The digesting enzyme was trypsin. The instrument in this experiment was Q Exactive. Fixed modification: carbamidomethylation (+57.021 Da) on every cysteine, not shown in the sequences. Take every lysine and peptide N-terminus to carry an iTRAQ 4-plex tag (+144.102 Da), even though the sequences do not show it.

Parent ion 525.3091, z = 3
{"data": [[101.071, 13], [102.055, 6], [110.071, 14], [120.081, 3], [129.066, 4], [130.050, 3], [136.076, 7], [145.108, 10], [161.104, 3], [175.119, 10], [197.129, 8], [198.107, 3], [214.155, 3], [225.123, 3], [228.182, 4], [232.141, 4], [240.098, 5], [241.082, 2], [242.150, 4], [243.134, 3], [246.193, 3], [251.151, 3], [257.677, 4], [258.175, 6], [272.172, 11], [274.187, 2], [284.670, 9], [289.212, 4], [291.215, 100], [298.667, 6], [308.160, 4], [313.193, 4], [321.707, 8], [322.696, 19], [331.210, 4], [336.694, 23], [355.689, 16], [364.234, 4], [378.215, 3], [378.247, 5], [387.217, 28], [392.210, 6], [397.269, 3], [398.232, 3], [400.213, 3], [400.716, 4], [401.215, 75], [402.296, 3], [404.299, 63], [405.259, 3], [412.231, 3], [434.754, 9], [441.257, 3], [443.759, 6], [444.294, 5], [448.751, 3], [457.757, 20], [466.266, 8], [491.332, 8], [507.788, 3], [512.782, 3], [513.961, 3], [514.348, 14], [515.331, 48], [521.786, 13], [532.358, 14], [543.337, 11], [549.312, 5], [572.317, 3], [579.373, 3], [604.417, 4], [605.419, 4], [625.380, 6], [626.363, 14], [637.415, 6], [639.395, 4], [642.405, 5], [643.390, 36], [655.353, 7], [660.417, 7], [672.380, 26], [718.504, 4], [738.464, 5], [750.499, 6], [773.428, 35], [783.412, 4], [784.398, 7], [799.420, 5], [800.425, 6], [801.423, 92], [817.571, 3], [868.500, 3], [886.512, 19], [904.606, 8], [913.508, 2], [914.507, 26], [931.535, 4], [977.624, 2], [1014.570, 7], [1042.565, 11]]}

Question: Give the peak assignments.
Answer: [(101.071, "imm. Q"), (102.055, "imm. E"), (145.108, "cleaved tag"), (214.155, "int LQ-CO"), (225.123, "int LE-H2O"), (242.150, "int LQ"), (243.134, "int LE"), (272.172, "b3 2+"), (274.187, "y1-NH3"), (291.215, "y1"), (336.694, "b4 2+"), (392.210, "b5-H2O 2+"), (397.269, "b2-NH3"), (401.215, "b5 2+"), (404.299, "y2"), (448.751, "b6-H2O 2+"), (457.757, "b6 2+"), (507.788, "y7-NH3 2+"), (512.782, "b7-H2O 2+"), (514.348, "y3-H2O"), (515.331, "y3-NH3"), (521.786, "b7 2+"), (532.358, "y3"), (543.337, "b3"), (642.405, "y4-H2O"), (643.390, "y4-NH3"), (655.353, "b4-NH3"), (660.417, "y4"), (672.380, "b4"), (773.428, "a5"), (783.412, "b5-H2O"), (784.398, "b5-NH3"), (801.423, "b5"), (886.512, "a6"), (914.507, "b6"), (1014.570, "a7"), (1042.565, "b7")]

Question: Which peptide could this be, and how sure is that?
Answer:
* RLEEELQQLK | high